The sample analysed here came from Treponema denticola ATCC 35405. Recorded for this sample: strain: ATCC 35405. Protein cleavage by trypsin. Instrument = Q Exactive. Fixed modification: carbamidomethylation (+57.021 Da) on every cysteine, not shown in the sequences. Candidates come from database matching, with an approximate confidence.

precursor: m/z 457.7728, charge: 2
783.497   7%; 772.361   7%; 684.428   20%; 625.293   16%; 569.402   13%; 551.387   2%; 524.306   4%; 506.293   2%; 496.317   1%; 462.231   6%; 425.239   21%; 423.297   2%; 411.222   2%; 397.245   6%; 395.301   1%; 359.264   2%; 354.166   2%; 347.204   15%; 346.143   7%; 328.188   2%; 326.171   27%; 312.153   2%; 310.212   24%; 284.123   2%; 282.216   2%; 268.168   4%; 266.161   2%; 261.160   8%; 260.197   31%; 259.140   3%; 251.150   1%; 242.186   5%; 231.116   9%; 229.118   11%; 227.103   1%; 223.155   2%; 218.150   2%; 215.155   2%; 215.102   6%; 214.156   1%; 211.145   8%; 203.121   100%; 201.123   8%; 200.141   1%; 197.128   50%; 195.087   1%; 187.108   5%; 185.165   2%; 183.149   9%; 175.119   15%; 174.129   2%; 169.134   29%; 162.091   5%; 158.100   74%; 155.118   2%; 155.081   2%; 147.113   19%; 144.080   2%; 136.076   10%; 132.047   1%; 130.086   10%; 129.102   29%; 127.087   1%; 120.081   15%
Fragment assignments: 147.113 y1 +K, 260.197 y2 +I, 359.264 y3 +V, 569.402 y5 +LP, 684.428 y6 +D, 783.497 y7 +V, 231.116 b2 +MV, 346.143 b3 +D, 129.102 y1-H2O, 130.086 y1-NH3, 242.186 y2-H2O, 203.121 a2, 310.212 int LPV, 326.171 int DLP, 328.188 int VDL, 423.297 int LPVI, 425.239 int VDLP
Top hit: MVDLPVIK - almost certain, 99%
Molecular formula: C42H75N9O11S; Error: +0.4 ppm; Intensity explained: 48%; Backbone bonds with an ion: 6 of 7; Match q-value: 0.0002; Protein match: Citrate lyase, beta subunit (citE, Q73M77); Neutral mass: 913.531 Da; Order taken from the database: L4-P5